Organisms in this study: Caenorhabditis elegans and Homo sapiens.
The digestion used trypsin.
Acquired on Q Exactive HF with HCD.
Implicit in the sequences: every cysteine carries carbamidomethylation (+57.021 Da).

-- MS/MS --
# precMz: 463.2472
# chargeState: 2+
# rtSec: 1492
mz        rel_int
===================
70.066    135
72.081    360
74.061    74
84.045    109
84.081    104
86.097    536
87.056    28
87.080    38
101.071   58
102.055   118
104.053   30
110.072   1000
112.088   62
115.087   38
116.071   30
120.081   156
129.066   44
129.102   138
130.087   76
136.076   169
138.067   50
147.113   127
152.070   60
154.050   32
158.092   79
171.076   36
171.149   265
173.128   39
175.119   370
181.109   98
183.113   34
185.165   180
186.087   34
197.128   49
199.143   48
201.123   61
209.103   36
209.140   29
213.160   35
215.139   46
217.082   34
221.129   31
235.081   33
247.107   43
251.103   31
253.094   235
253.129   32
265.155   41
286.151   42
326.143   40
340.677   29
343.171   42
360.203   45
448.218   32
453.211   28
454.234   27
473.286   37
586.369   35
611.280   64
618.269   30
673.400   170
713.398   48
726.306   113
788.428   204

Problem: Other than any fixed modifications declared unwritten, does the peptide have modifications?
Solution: Negative.

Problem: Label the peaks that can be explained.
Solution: 175.119 (y1); 360.203 (y3); 473.286 (y4); 586.369 (y5); 673.400 (y6); 788.428 (y7); 253.094 (b2); 453.211 (b4); 158.092 (y1-NH3); 286.151 (y2-NH3); 343.171 (y3-NH3); 235.081 (b2-H2O); 173.128 (internal SL-CO); 183.113 (internal SL-H2O); 186.087 (internal GQ); 201.123 (internal SL); 84.045 (Imm-Q-NH3); 86.097 (Imm-L/I); 101.071 (Imm-Q); 110.072 (Imm-H); 112.088 (Imm-R-NH3)

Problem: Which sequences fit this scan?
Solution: HDSLLGQR
Certainty: secure
Other candidates: none

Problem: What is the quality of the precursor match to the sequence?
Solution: +2.3 ppm, based on a calculated m/z of 463.2461.

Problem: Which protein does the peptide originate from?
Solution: Tetratricopeptide repeat protein 38 (CELE_Y54G11A.7, Q9XW01, Caenorhabditis elegans), residues 449 to 456.

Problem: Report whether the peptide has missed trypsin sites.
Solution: Zero.

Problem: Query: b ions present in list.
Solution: b2 and b4.